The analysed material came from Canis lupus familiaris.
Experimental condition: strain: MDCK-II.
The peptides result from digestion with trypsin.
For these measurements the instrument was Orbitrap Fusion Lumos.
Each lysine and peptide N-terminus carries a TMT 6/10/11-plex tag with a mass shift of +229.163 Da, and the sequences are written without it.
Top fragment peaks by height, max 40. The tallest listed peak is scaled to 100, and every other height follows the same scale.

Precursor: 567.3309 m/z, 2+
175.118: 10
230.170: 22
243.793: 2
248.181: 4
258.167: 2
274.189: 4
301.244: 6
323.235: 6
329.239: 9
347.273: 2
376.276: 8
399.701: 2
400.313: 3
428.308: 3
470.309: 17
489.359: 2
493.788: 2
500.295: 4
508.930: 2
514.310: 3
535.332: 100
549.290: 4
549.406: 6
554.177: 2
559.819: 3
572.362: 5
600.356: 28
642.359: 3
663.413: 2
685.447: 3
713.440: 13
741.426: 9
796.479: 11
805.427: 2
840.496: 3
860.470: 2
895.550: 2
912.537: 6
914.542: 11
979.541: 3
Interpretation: VVGDLM[Oxidation]VR
ID confidence: very strong, 99%
Other contenders: -
PTMs: oxidation on M6 | Molecular formula: C46[13C]4H89N12[15N]O14S | Calculated mass: 1132.6477 Da | Error: -0.4 ppm | Explained intensity: 76% | Bonds covered: 6 of 7 | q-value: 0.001 | Measured neutral mass: 1132.647 Da | Residues the ladder does not order: G3-D4
Peak labels:
precursor-CH4SO^2 535.33
b4 600.36
whole tag 230.17
y4-CH4SO 470.31
b5 713.44
b6-CH4SO 796.48
y1 175.12
y7-CH4SO 741.43
b1 329.24
a1 301.24
a4 572.36
y2 274.19
b2 428.31
y6-CH4SO 642.36
a5 685.45
a2 400.31
b6 860.47
y7 805.43
b7-CH4SO 895.55